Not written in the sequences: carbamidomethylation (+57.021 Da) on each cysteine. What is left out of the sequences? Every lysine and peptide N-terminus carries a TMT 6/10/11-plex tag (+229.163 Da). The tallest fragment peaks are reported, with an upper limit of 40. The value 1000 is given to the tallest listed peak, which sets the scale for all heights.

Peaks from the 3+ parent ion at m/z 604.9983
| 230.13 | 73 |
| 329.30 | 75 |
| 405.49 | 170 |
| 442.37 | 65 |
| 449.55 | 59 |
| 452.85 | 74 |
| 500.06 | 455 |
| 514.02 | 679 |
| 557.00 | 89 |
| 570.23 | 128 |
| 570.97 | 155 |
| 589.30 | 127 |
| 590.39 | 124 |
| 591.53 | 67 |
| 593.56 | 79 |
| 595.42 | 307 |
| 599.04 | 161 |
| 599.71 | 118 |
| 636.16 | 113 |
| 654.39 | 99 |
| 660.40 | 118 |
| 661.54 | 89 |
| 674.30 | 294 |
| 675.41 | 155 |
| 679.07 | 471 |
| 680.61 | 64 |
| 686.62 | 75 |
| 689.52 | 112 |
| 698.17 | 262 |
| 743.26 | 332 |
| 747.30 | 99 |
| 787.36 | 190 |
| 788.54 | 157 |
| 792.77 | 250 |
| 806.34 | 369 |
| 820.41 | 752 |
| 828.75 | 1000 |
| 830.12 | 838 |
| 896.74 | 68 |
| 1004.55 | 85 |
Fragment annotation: y6 (674.30) | y7 (787.36) | y12++ (686.62) | y13++ (743.26) | b1 (329.30) | b2 (442.37) | b3 (589.30) | b4 (660.40) | b5 (747.30) | b7++ (514.02) | b8++ (570.23) | b10++ (654.39) | b11++ (698.17) | b13++ (820.41) | precursor-H2O+++ (599.04) | y6 iso1 (675.41)
Call: VLFASQEIPASPFR + a sodium ion in place of a proton (+21.982 Da) (site open) - 40%

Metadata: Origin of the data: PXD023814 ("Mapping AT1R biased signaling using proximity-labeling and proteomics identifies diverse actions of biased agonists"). Organism(s): Homo sapiens. Recorded for this sample: material: cells (streptavidin-enriched proximity-labeled proteins); genotype: doxycycline-inducible AT1R-APEX overexpression; extract: biotin-streptavidin enrichment; method: TMT multiplexed labeling, Orbitrap. Proteins were cut into peptides with trypsin. Precursor fragmentation: CID. MS2 resolution: low (0.5 m/z tolerance).